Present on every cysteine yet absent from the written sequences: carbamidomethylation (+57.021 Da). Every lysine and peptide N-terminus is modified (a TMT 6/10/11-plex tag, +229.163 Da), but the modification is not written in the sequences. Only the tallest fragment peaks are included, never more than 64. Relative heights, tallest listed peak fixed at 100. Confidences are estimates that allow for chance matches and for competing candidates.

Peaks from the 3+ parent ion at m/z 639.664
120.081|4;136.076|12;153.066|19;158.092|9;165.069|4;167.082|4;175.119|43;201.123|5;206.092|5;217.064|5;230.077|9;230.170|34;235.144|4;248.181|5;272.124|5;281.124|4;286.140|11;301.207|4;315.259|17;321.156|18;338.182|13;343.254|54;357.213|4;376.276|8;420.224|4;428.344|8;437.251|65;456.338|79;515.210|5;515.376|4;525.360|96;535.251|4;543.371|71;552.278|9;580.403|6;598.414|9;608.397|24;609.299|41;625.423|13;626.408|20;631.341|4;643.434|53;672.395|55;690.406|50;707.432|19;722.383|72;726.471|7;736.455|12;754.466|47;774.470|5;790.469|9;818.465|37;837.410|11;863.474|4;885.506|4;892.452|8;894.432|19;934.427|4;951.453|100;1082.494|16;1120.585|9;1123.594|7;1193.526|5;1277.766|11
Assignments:
y1: 175.119
y2: 338.182
y3: 437.251
b1: 343.254
b2: 456.338
b3: 543.371
b4: 690.406
b5: 818.465
y1-NH3: 158.092
y2-NH3: 321.156
y3-NH3: 420.224
b3-H2O: 525.360
b4-CH4SO: 626.408
b4-H2O: 672.395
b5-CH4SO: 754.466
b6-CH4SO: 885.506
a1: 315.259
a2: 428.344
a3: 515.376
a5: 790.469
internal IS: 201.123
internal GGD: 230.077
internal GDL: 286.140
imm(Y): 136.076
whole tag: 230.170
Leading candidate: IISM(ox)QMGGDLGEVYR as its M+3 isotope 0.99
Formula: C79[13C]4H137N20[15N]O26S2
Theoretical neutral mass: 1912.9590 Da
Intensity explained: 58%
Bonds covered: 8 of 14
Precursor neutral mass: 1915.970 Da (M+3 peak)
Order not shown by the fragments: M6-E12

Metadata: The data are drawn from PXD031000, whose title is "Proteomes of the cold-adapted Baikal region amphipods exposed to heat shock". Recorded for this sample: organism: Eulimnogammarus cyaneus; material: whole body; mixed conditions: heat shock (24.6 °C, 24 h), control 6 °C before and after exposition, pooled reference. Digested with trypsin. MS instrument: Q Exactive. These are deconvoluted peaks, so an ion of higher charge, the precursor included, can appear at its 1+ m/z.